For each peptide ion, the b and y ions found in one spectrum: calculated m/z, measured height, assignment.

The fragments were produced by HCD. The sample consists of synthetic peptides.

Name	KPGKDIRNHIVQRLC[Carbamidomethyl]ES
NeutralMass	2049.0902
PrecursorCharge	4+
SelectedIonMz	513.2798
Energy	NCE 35
106.050=40 y1
226.155=7 b2
235.092=4 y2
283.176=10 b3
349.533=7 b9^3+
387.228=9 b10^3+
395.123=5 y3
508.940=51 y12^3+
514.971=7 b13^3+
523.796=94 b9^2+
526.298=49 b5
571.293=3 y9^2+
580.338=18 b10^2+
606.009=16 b15^3+
629.873=4 b11^2+
641.339=100 y16^3+
649.023=14 b16^3+
664.308=10 y5
706.365=6 y11^2+
762.907=18 y12^2+
792.367=54 y6
820.420=14 y13^2+
884.468=11 y14^2+
891.435=78 y7
912.979=25 y15^2+
1004.519=8 y8

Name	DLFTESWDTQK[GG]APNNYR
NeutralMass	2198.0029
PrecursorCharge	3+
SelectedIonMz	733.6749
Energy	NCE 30
175.119=6 y1
229.118=33 b2
332.164=8 y5^2+
338.182=4 y2
367.683=1 y6^2+
376.187=7 b3
452.225=4 y3
477.234=3 b4
488.752=3 y7^2+
552.781=2 y8^2+
566.268=6 y4
603.305=5 y9^2+
606.277=1 b5
660.818=3 y10^2+
663.321=100 y5
734.358=62 y6
753.858=5 y11^2+
797.374=8 y12^2+
861.895=3 y13^2+
912.419=7 y14^2+
931.421=3 b15^2+
976.496=19 y7
985.953=4 y15^2+
1104.554=8 y8
1205.602=9 y9
1320.629=9 y10
1506.708=1 y11

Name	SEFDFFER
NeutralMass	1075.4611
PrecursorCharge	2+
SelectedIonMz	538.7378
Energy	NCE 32
175.119=12 y1
217.082=40 b2
304.162=7 y2
364.150=1 b3
451.230=18 y3
479.177=2 b4
598.298=53 y4
713.325=51 y5
860.394=100 y6
989.436=3 y7

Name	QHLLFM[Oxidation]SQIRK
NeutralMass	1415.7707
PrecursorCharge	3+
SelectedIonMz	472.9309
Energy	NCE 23
147.113=5 y1
266.125=9 b2
316.198=5 y5^2+
389.716=7 y6^2+
393.702=5 b6^2+
416.298=14 y3
463.250=37 y7^2+
519.792=49 y8^2+
576.334=100 y9^2+
631.389=33 y5
635.840=5 b10^2+
639.361=7 b5
644.863=9 y10^2+
778.424=7 y6

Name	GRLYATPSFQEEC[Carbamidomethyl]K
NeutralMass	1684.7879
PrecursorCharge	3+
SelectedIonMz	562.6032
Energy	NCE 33
147.113=15 y1
214.130=6 b2
281.161=3 b5^2+
307.143=51 y2
327.214=5 b3
331.685=8 b6^2+
347.147=1 y5^2+
380.211=2 b7^2+
420.681=5 y6^2+
423.727=3 b8^2+
436.186=16 y3
490.277=19 b4
512.724=50 y8^2+
561.314=67 b5
565.229=39 y4
662.362=100 b6
693.287=32 y5
840.356=35 y6
846.447=18 b8
927.388=40 y7
993.515=4 b9
1024.440=27 y8

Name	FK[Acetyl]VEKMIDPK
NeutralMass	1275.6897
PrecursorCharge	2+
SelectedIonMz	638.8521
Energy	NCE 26
147.113=5 y1
244.166=100 y2
318.181=11 b2
359.193=2 y3
417.250=6 b3
546.292=3 b4
565.318=2 y9^2+
603.317=2 y5
674.387=2 b5
731.412=2 y6
805.428=5 b6
860.455=5 y7
918.512=6 b7
959.523=11 y8
1033.539=90 b8

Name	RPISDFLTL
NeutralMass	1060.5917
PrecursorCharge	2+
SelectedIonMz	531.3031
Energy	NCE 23
132.102=12 y1
233.150=61 y2
346.234=2 y3
358.690=2 b6^2+
367.245=2 b3
415.232=8 b7^2+
465.756=38 b8^2+
569.304=5 b5
716.373=23 b6
829.457=100 b7
930.504=19 b8

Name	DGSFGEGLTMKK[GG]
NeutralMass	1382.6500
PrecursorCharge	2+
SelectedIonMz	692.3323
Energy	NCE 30
173.056=14 b2
260.088=56 b3
261.156=41 y1
389.251=51 y2
407.156=4 b4
464.178=6 b5
520.291=32 y3
562.792=14 y9^2+
593.220=5 b6
606.308=5 y10^2+
621.339=66 y4
650.242=4 b7
734.423=23 y5
763.326=4 b8
791.444=89 y6
920.487=30 y7
977.508=100 y8
1124.577=16 y9